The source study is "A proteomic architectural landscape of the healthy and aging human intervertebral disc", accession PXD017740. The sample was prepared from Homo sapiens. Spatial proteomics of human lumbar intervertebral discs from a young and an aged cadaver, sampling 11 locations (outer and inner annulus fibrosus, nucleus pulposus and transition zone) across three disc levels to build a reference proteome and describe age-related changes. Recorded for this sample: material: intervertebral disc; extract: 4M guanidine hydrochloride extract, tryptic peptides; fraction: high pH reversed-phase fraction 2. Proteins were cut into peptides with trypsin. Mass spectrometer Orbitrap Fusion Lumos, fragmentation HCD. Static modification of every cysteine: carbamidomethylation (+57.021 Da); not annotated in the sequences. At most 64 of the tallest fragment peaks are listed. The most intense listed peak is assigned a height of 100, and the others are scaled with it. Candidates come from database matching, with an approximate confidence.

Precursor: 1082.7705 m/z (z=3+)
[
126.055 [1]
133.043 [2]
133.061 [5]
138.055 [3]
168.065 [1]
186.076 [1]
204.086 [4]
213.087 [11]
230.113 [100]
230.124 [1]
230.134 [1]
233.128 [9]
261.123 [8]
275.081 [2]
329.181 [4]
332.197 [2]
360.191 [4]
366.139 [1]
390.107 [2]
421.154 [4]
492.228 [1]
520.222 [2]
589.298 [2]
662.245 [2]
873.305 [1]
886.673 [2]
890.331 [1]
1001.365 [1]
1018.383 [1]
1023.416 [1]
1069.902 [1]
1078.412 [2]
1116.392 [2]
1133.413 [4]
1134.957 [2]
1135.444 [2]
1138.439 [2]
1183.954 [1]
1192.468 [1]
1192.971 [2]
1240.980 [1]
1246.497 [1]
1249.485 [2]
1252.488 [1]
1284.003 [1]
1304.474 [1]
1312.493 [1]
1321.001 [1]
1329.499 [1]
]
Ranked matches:
1. IGDTCDNNQDIDEDGHQNNLDNCPYVPN (0.90)
Chemical formula: C129H192N40O55S2 | Theoretical neutral mass: 3245.2898 Da | Share of listed intensity explained: 87% | Bonds covered: 13 of 27 | Species: Homo sapiens | Observed mass: 3245.290 Da | Peptide ends: one end was not made by the enzyme | Residues the ladder does not order: I1-D6, D12-N19, P24-Y25
Fragment ions:
immonium C(cam) 133.043
y1 133.061
y2-NH3 213.087
y2 230.113
PY-CO internal 233.128
PY internal 261.123
NC internal 275.081
y3 329.181
PYV internal 360.191
CDN internal 390.107
CPY internal 421.154
CPYV internal 520.222
y5 589.298
b6 662.245
b8-NH3 873.305
b8 890.331
b9-NH3 1001.365
b9 1018.383
b19-NH3^2+ 1069.902
b19^2+ 1078.412
b10-NH3 1116.392
b10 1133.413
b20^2+ 1134.957
b21-NH3^2+ 1183.954
b21^2+ 1192.468
b21^2+ isotope 1192.971
b22-NH3^2+ 1240.980
b11 1246.497
b22^2+ 1249.485
b23-NH3^2+ 1321.001
b23^2+ 1329.499